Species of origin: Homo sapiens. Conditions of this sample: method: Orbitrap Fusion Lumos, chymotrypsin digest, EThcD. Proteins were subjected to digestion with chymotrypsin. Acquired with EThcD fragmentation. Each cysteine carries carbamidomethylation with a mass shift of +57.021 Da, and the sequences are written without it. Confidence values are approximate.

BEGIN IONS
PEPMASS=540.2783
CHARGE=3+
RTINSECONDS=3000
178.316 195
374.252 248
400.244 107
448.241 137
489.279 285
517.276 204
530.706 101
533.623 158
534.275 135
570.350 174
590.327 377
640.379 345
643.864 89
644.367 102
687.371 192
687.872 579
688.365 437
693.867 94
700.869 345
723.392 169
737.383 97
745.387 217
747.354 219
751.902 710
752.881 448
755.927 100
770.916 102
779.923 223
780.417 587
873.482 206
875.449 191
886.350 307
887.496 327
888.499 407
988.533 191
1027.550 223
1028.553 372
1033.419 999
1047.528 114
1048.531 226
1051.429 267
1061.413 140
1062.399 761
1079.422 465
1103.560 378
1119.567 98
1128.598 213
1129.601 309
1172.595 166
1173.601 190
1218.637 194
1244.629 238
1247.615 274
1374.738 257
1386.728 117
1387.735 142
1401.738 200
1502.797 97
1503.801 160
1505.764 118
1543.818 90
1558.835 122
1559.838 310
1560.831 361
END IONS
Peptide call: ESLTDPSKLDSGKEL
Confidence: confident, 99%
Other contenders: -
Chemical formula: C68H115N17O28 | Theoretical neutral mass: 1617.8097 Da | Precursor mass error: +2.1 ppm | Cleavages seen: 10 of 14 | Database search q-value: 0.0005
Annotation:
c_14^2	752.881
c_13^2	688.365
c_10	1103.560
c_12	1247.615
c_7	747.354
z_7	745.387
z_8	873.482
z_5	517.276
c_8	875.449
c_9	988.533
z_11+1	1173.601
z_11	1172.595
z_13+1	1387.735
c_4	448.241
precursor-18^3	534.275
z_13	1386.728
z_14^2	737.383
z_13^2	693.867